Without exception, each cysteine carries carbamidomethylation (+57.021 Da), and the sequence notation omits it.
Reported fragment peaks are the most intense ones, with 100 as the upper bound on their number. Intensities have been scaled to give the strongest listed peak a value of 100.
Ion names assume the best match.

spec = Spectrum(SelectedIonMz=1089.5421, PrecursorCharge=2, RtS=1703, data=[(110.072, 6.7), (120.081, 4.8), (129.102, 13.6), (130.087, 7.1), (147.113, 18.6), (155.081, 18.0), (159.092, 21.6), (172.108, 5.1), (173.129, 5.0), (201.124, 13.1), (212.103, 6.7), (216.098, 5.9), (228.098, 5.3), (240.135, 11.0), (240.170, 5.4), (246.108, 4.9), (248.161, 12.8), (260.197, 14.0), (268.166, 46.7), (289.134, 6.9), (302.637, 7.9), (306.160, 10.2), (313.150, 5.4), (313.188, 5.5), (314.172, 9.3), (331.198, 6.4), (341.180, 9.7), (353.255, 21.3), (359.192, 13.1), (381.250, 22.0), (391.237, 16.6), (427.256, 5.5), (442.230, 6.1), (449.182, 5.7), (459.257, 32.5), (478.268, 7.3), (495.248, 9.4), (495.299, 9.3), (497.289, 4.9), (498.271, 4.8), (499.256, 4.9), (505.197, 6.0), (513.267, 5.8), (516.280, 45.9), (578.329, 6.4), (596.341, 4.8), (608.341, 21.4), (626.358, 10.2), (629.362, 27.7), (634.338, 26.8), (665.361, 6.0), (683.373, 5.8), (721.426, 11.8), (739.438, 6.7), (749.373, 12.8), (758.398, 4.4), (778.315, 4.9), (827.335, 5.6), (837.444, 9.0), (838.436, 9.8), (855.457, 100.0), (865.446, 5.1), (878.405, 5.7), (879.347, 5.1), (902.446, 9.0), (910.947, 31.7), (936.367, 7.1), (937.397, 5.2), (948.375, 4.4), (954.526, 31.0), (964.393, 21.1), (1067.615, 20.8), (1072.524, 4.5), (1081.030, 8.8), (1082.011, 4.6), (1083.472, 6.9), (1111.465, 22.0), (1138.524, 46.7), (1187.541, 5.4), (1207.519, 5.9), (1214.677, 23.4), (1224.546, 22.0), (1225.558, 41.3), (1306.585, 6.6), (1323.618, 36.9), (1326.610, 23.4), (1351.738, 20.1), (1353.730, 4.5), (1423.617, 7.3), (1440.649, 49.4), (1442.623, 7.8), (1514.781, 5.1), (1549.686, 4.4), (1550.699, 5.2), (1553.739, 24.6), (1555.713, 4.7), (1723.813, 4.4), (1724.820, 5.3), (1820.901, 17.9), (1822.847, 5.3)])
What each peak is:
147.113  y1 +K
248.161  y2 +T
459.257  y4 +PN
516.280  y5 +G
629.362  y6 +L
758.398  y7 +E
855.457  y8 +P
954.526  y9 +V
1067.615  y10 +I
1214.677  y11 +F
1351.738  y12 +H
865.446  y15²⁺ +TNY
449.182  b3 +WFD
827.335  b6 +TNY
964.393  b7 +H
1111.465  b8 +F
1224.546  b9 +I
1323.618  b10 +V
129.102  y1-H2O
130.087  y1-NH3
442.230  y4-NH3
498.271  y5-H2O
499.256  y5-NH3
837.444  y8-H2O
838.436  y8-NH3
1207.519  b9-NH3
1306.585  b10-NH3
306.160  a2
1083.472  a8
1081.030  precursor-NH3²⁺
155.081  internal GP
212.103  internal PN
216.098  internal TN
268.166  internal LGP
313.150  internal PNT
497.289  internal HFIV
110.072  imm H
120.081  imm F
159.092  imm W
Best candidate: WFDTNYHFIVPELGPNTK, confident, 99%
Chemical formula: C104H144N24O28; Theoretical neutral mass: 2177.0582 Da; Cleavages seen: 12 of 17; Measured neutral mass: 2177.070 Da

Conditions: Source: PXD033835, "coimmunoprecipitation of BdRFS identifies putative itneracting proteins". The origin of the sample is Brachypodium distachyon. Conditions of this sample: material: leaf; health: healthy; extract: co-immunoprecipitation eluate, in-gel trypsin digest. The peptides come from proteins digested with trypsin. For these measurements the instrument was Q Exactive HF and fragmentation was done by HCD.